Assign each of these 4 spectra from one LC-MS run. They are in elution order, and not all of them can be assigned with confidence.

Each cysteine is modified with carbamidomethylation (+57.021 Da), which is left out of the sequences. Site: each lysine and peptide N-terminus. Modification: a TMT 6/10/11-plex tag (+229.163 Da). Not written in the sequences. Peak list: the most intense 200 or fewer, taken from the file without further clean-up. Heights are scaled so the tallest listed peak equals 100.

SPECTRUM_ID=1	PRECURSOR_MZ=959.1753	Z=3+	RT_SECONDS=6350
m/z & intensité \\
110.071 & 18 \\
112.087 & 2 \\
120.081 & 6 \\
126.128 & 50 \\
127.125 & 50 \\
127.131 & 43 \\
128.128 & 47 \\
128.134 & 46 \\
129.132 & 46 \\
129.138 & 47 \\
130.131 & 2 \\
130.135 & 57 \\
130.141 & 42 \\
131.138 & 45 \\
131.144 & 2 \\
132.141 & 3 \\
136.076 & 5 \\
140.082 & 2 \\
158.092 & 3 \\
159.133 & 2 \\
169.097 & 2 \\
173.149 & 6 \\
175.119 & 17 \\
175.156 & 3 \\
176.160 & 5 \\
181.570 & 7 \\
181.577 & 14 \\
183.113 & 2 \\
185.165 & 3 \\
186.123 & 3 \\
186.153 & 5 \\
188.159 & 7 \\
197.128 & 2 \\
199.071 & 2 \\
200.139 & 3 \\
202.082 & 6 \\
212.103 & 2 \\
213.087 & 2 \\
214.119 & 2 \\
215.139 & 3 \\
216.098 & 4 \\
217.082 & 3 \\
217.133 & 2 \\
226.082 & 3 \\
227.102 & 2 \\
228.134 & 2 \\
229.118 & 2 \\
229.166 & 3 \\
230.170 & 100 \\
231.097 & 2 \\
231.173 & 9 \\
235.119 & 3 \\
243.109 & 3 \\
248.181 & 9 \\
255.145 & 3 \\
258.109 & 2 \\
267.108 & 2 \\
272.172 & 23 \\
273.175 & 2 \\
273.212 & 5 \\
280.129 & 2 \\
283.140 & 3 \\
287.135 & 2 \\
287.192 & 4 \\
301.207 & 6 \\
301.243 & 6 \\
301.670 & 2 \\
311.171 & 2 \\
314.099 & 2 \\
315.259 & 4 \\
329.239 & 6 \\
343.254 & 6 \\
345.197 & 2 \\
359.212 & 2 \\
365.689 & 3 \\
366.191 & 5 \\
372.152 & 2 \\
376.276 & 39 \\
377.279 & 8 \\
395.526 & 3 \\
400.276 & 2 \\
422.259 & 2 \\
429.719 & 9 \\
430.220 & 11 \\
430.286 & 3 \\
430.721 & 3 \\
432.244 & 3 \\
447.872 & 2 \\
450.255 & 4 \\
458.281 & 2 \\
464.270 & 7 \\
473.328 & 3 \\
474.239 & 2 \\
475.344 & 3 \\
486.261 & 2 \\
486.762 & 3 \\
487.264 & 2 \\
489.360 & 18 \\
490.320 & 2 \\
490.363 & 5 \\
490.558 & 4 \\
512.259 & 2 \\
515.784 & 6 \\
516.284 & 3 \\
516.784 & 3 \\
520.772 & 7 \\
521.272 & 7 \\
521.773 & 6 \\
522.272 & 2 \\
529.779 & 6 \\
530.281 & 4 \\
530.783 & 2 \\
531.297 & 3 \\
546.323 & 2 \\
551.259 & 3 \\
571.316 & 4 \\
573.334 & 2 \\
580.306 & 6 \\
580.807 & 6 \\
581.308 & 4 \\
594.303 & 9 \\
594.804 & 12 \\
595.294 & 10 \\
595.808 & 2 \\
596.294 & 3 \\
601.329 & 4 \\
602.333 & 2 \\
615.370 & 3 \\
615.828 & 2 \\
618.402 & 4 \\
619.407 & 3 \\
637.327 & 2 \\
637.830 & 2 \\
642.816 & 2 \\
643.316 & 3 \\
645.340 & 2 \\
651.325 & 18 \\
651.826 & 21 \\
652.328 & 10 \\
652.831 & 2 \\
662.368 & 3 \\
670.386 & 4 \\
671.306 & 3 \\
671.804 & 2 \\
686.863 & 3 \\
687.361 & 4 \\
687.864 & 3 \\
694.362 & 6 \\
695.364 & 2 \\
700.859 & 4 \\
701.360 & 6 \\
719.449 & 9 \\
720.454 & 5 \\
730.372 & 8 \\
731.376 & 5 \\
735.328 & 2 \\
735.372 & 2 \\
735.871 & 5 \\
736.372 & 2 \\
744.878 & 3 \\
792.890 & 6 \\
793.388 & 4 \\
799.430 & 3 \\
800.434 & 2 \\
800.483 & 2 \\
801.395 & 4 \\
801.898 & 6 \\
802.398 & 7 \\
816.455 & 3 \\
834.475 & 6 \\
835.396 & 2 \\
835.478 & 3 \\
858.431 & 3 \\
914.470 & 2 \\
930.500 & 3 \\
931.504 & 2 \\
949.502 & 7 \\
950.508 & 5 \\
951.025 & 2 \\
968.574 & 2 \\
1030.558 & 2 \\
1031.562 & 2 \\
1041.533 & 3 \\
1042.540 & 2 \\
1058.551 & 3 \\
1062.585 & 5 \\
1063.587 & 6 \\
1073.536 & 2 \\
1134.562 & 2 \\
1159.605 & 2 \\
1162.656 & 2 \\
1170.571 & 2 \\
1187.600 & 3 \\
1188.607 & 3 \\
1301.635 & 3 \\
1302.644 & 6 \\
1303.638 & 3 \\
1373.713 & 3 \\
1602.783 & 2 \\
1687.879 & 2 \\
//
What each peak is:
112.087,Imm-R-NH3
126.128,reporter ion
127.125,reporter ion
127.131,reporter ion
128.128,reporter ion
128.134,reporter ion
129.132,reporter ion
129.138,reporter ion
130.131,reporter ion
130.135,reporter ion
130.141,reporter ion
131.138,reporter ion
131.144,reporter ion
132.141,reporter ion+i
230.170,intact tag
231.173,intact tag+i
372.152,int(ENQ)
376.276,y1
377.279,y1+i
432.244,b1
489.360,y2
490.363,y2+i
520.772,b6-H2O²⁺
521.272,b6-H2O²⁺+i
521.773,b6-H2O²⁺+2i
522.272,b6-H2O²⁺+3i
529.779,b6²⁺
530.281,b6²⁺+i
530.783,b6²⁺+2i
571.316,b2-NH3
594.303,b7²⁺
594.804,b7²⁺+i
618.402,y3
619.407,y3+i
642.816,b8-NH3²⁺
643.316,b8-NH3²⁺+i
651.325,b8²⁺
651.826,b8²⁺+i
652.328,b8²⁺+2i
652.831,b8²⁺+3i
670.386,b3-NH3
700.859,b9²⁺
701.360,b9²⁺+i
719.449,y4
720.454,y4+i
730.372,y17³⁺
735.372,b10-H2O²⁺
792.890,b11-NH3²⁺
793.388,b11-NH3²⁺+i
799.430,b4-NH3
800.434,b4-NH3+i
801.395,b11²⁺
801.898,b11²⁺+i
802.398,b11²⁺+2i
816.455,b4
834.475,y5
835.478,y5+i
930.500,b5
931.504,b5+i
949.502,y6
950.508,y6+i
1030.558,a6
1031.562,a6+i
1041.533,b6-NH3
1042.540,b6-NH3+i
1058.551,b6
1062.585,y7
1063.587,y7+i
1159.605,a7
1170.571,b7-NH3
1187.600,b7
1188.607,b7+i
1301.635,b8
Ranking:
  W(ox)RVENQENVSNLVIDDTELK (highly likely)
Precursor error: -3.1 ppm
Source protein: Adenylyl cyclase-associated protein 1 (Cap1, P40124)

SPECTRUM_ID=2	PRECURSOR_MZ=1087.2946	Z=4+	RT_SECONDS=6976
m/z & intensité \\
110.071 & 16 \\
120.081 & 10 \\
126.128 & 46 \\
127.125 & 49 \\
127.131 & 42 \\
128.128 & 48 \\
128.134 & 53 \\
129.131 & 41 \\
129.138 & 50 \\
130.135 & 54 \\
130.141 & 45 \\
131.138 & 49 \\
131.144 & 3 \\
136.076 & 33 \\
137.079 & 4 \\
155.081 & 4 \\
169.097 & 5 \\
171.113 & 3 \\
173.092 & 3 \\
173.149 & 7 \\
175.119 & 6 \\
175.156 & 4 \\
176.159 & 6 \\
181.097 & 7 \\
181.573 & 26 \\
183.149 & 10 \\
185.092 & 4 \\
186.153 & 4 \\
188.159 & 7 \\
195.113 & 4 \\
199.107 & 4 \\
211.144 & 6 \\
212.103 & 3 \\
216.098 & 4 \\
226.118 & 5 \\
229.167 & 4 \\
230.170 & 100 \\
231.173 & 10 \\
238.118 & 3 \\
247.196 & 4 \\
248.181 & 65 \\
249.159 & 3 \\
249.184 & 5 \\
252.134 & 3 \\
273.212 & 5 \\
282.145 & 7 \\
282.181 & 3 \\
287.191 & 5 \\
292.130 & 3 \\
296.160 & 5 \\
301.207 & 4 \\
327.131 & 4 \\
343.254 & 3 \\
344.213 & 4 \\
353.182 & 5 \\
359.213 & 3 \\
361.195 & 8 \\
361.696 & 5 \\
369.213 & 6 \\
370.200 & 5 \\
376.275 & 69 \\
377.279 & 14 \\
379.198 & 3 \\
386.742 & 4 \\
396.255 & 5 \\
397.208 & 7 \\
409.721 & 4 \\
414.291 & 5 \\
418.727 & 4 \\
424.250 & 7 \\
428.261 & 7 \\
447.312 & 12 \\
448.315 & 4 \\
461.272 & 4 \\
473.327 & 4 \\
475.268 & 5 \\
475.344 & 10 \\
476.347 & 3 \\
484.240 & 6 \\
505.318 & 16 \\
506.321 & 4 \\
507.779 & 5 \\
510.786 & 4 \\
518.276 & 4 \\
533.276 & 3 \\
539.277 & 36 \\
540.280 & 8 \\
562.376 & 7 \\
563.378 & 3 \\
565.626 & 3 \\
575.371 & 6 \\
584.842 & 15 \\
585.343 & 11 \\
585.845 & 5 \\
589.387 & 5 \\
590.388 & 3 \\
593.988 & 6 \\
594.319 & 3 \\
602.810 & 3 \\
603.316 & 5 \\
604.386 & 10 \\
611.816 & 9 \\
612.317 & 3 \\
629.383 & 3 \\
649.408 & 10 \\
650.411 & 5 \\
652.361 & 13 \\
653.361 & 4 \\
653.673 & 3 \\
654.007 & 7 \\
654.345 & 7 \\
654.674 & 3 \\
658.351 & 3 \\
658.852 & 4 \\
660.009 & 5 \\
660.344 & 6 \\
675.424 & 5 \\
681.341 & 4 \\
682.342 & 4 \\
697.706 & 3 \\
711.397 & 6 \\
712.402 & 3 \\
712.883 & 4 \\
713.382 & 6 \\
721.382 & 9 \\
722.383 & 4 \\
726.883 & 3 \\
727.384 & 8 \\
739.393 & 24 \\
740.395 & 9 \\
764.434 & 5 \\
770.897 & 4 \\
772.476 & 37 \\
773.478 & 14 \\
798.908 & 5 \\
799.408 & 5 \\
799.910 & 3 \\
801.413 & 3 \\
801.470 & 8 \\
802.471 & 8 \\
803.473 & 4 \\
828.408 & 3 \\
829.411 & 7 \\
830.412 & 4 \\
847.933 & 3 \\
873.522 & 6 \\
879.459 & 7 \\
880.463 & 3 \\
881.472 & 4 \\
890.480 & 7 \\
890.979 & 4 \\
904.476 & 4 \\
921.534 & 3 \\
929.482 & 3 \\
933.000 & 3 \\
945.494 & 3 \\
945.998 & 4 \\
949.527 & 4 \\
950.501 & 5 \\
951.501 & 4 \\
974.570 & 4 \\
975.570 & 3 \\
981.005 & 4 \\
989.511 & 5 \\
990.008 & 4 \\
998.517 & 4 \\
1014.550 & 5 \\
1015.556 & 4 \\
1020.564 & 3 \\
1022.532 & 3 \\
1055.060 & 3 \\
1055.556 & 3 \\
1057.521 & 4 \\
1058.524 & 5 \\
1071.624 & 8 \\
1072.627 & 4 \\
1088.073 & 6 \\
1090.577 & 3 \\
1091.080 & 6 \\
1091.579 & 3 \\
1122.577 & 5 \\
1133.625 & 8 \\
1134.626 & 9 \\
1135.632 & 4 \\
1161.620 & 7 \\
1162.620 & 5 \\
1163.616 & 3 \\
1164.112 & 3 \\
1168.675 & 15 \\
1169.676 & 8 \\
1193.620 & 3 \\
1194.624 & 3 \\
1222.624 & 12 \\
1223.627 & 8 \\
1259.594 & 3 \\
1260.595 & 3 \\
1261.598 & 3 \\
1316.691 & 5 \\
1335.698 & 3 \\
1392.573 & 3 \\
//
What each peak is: none made
Ranking: not identified

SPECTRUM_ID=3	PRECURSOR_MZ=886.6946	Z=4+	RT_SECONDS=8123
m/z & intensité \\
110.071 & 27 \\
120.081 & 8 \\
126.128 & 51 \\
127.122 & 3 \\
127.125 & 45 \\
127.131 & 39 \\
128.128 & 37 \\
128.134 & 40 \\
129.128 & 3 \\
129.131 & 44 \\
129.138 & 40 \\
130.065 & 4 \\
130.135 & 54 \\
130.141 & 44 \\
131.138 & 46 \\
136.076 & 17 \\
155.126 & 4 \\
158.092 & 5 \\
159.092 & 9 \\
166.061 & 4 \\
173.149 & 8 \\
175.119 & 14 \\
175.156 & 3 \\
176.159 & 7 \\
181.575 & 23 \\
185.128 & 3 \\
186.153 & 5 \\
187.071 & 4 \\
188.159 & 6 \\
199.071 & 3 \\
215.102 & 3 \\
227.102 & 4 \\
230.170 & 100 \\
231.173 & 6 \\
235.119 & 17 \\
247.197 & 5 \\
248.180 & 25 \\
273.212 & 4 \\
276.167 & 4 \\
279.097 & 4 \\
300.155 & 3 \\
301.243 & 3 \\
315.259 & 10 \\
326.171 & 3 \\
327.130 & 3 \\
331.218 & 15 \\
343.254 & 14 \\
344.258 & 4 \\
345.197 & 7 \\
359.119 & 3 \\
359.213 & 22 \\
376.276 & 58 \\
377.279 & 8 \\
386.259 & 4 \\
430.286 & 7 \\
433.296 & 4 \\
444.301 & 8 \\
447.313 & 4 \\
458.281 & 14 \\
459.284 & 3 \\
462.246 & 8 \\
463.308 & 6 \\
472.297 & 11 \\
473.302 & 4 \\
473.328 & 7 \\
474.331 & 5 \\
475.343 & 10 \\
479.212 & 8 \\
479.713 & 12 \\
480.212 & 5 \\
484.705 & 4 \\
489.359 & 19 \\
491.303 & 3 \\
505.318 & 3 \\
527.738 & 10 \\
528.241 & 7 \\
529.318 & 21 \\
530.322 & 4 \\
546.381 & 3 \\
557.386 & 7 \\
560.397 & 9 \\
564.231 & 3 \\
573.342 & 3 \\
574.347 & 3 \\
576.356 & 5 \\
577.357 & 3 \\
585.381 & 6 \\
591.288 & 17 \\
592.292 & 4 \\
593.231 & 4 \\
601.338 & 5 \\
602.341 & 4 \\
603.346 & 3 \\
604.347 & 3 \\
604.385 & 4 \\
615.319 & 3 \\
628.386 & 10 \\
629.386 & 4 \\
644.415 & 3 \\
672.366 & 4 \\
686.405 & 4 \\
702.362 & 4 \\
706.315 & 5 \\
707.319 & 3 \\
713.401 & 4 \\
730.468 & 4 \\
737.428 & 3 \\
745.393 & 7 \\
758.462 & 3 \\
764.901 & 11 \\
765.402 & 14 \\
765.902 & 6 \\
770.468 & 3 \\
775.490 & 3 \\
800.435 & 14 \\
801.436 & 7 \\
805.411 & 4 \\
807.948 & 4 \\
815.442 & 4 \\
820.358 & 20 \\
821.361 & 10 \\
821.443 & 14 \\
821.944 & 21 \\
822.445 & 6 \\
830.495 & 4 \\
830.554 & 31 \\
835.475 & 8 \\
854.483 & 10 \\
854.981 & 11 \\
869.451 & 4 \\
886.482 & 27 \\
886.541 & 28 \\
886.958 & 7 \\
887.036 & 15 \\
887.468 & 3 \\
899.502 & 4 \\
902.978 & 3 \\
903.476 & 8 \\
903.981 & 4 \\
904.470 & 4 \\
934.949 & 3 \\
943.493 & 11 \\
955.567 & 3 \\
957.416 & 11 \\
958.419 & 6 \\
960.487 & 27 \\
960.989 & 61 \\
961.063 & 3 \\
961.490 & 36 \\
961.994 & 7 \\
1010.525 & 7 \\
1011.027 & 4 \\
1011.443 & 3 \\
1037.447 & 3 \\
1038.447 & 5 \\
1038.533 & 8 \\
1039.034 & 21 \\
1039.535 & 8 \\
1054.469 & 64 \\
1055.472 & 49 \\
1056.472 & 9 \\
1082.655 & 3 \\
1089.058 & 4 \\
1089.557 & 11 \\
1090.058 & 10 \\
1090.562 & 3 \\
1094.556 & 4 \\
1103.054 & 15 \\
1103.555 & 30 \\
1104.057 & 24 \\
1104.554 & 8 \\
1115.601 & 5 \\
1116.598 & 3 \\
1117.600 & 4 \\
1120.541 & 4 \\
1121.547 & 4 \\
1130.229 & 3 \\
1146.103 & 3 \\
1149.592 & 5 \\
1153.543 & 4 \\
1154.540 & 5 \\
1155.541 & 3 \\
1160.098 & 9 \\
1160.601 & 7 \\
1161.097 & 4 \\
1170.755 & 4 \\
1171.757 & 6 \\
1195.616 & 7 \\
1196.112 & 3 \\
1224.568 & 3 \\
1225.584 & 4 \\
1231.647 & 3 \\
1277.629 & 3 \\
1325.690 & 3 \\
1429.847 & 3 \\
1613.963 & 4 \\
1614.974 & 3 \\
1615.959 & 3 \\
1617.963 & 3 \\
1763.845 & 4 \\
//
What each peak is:
110.071,Imm-H
126.128,reporter ion
127.122,reporter ion
127.125,reporter ion
127.131,reporter ion
128.128,reporter ion
128.134,reporter ion
129.128,reporter ion
129.131,reporter ion
129.138,reporter ion
130.135,reporter ion
130.141,reporter ion
131.138,reporter ion
136.076,Imm-Y
158.092,y1-NH3
159.092,Imm-W
175.119,y1
230.170,intact tag
231.173,intact tag+i
276.167,y2
300.155,int(GEL)
331.218,a1
359.119,int(NDE)
359.213,b1
430.286,a2
458.281,b2
459.284,b2+i
462.246,y3
479.212,y7²⁺
479.713,y7²⁺+i
480.212,y7²⁺+2i
527.738,y8²⁺
528.241,y8²⁺+i
529.318,b3
530.322,b3+i
591.288,y4
592.292,y4+i
593.231,int(PHNDE)
615.319,b10²⁺
628.386,b4
629.386,b4+i
706.315,y5
707.319,y5+i
764.901,b12²⁺
765.402,b12²⁺+i
765.902,b12²⁺+2i
800.435,b6
801.436,b6+i
820.358,y6
821.361,y6+i
821.443,b13²⁺
821.944,b13²⁺+i
822.445,b13²⁺+2i
869.451,b7-H2O
902.978,b14²⁺
903.476,b14²⁺+i
903.981,b14²⁺+2i
957.416,y7
958.419,y7+i
960.487,b15²⁺
960.989,b15²⁺+i
961.490,b15²⁺+2i
961.994,b15²⁺+3i
1037.447,y8-NH3
1038.447,y8-NH3+i
1038.533,b17²⁺
1039.034,b17²⁺+i
1039.535,b17²⁺+2i
1054.469,y8
1055.472,y8+i
1056.472,y8+2i
1103.054,b18²⁺
1103.555,b18²⁺+i
1104.057,b18²⁺+2i
1104.554,b18²⁺+3i
1153.543,y9
1154.540,y9+i
1155.541,y9+2i
1224.568,y10
1325.690,b11-NH3
Ranking:
  EVAVGDSEGRIWIYDVGELAVPHNDEWTR via the M+2 peak (almost certain)
Source protein: Cytoplasmic dynein 1 intermediate chain 1 (Dync1i1, O88485)

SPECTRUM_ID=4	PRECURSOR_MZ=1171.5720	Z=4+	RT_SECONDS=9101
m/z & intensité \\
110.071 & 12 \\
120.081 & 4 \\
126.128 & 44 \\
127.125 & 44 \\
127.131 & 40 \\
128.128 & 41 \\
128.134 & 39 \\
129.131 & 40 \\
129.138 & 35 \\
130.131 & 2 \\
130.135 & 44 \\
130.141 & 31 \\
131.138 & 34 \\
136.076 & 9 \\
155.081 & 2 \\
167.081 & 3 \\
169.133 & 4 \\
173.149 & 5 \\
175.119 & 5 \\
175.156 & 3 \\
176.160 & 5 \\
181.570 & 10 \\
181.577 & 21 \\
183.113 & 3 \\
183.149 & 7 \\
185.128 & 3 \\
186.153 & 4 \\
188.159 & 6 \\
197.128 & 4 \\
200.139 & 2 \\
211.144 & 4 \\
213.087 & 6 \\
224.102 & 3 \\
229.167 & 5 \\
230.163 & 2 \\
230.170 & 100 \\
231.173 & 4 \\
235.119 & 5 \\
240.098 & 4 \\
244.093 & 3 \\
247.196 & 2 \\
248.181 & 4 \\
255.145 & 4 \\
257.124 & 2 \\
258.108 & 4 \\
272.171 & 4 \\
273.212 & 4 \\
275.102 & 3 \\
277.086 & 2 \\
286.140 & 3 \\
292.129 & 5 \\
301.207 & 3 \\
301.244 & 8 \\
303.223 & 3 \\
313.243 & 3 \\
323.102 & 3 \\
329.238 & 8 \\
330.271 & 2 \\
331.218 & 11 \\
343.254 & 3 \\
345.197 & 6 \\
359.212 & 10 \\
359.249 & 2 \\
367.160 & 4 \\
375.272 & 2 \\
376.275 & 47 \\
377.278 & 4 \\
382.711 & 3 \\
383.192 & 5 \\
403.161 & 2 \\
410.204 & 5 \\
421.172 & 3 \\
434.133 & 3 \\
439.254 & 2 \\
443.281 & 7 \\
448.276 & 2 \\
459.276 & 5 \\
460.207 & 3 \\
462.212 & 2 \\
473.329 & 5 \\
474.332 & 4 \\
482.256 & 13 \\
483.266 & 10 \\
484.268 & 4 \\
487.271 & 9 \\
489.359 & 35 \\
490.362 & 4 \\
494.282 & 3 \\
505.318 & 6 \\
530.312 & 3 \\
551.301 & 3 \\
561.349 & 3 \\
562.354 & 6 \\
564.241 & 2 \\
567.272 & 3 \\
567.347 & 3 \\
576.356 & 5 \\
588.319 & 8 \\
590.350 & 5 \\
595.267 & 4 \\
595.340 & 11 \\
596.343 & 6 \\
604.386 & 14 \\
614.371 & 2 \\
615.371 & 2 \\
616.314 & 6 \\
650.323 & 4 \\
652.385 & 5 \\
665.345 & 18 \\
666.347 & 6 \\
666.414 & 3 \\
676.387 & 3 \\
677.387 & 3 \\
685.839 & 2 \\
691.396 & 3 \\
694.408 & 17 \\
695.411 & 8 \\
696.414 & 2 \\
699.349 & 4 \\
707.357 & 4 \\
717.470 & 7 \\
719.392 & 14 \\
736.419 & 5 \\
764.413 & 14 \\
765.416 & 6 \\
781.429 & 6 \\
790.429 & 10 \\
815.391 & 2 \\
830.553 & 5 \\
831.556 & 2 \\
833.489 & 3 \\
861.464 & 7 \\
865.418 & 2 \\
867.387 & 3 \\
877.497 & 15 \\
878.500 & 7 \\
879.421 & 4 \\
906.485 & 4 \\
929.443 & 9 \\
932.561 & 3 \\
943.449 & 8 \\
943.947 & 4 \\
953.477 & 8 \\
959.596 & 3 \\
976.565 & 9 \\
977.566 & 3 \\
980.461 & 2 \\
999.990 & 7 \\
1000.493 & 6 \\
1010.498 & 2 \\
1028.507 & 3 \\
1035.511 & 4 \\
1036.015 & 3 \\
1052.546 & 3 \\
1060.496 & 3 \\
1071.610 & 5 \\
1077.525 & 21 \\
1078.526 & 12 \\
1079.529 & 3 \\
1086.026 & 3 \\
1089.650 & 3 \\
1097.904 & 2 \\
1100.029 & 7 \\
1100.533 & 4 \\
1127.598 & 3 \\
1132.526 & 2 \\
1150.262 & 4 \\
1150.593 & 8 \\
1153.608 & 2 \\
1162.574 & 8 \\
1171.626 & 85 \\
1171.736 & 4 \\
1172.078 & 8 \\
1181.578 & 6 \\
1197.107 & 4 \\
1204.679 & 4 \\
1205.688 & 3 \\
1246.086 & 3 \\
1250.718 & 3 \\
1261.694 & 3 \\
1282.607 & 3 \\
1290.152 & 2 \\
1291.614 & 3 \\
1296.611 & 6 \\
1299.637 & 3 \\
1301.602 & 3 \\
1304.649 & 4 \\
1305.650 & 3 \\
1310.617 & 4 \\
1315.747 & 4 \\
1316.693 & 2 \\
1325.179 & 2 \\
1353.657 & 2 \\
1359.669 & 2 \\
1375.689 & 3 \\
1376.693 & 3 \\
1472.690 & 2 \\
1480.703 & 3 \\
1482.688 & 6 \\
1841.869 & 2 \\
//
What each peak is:
110.071,Imm-H
120.081,Imm-F
126.128,reporter ion
127.125,reporter ion
127.131,reporter ion
128.128,reporter ion
128.134,reporter ion
129.131,reporter ion
129.138,reporter ion
130.131,reporter ion
130.135,reporter ion
130.141,reporter ion
131.138,reporter ion
136.076,Imm-Y
175.119,y1
230.170,intact tag
231.173,intact tag+i
255.145,y2-NH3
272.171,y2
303.223,a1
331.218,b1
483.266,y4
484.268,y4+i
494.282,b2
551.301,b3
665.345,b4
666.347,b4+i
707.357,y6
736.419,a5
764.413,b5
765.416,b5+i
867.387,y7
877.497,b6
878.500,b6+i
976.565,b7
977.566,b7+i
1060.496,y9-NH3
1077.525,y9
1078.526,y9+i
1079.529,y9+2i
1089.650,b8
1204.679,b9
1205.688,b9+i
1261.694,b10
1304.649,y11
1305.650,y11+i
1375.689,y12
1376.693,y12+i
Ranking:
  TYGNVLVLDGVIQCTERDEFSYQEM(ox)IANLPLCSHPNPR via the M+2 peak (highly likely)
Source protein: Spermidine synthase (Srm, Q64674)

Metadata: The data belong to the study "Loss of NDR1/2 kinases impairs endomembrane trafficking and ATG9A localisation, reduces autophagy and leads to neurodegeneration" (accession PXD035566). Biological source: Mus musculus. Hippocampus lysis, trypsin digestion, TMT 10-plex labelling, pooling, C18 cleanup, sequential TiO2/Fe-NTA phosphoenrichment (flow-through for total proteome), high-pH reversed-phase fractionation; DDA on Orbitrap Eclipse with HCD MS2 or SPS MS3. Sample conditions: strain: C57BL/6J background; material: hippocampus; time: postnatal day 20; extract: total proteome (phospho-enrichment flow-through), high-pH reversed-phase fraction; tmt mix: 5 control and 5 Ndr1/2 double knockout hippocampi; fraction: high-pH fraction 4. Digest: trypsin. Instrument: Orbitrap Eclipse (fragmentation by HCD).